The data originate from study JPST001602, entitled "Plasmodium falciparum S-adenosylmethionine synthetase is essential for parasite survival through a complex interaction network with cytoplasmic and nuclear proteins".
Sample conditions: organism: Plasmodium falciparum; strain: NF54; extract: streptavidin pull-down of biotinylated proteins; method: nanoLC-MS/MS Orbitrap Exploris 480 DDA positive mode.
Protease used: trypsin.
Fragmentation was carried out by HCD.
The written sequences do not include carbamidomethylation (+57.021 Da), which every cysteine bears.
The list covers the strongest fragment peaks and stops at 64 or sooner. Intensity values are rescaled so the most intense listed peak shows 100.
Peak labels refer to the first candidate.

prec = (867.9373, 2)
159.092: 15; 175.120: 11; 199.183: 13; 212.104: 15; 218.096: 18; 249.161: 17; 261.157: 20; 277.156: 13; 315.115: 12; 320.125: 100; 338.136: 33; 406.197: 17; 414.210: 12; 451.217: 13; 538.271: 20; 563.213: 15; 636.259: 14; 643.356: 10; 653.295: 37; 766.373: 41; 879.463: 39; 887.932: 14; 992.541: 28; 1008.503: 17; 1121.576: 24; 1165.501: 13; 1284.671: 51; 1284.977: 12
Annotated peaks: 261.157 [y2] | 538.271 [y4] | 653.295 [y5] | 766.373 [y6] | 879.463 [y7] | 992.541 [y8] | 1121.576 [y9] | 1284.671 [y10] | 338.136 [b3] | 451.217 [b4] | 636.259 [y5-NH3] | 320.125 [b3-H2O] | 249.161 [int(YL-CO)] | 277.156 [int(YL)] | 406.197 [int(LYE)]
Peptide candidates:
  SSYLYEIILDNYNK	99%
Modifications: none
Formula: C80H119N17O26
Theoretical neutral mass: 1733.8512 Da
Error: +5.1 ppm
Matched intensity: 72%
Bonds covered: 9 of 13
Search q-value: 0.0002
Stretches of unproven order: S1-Y3, N11-Y12, N13-K14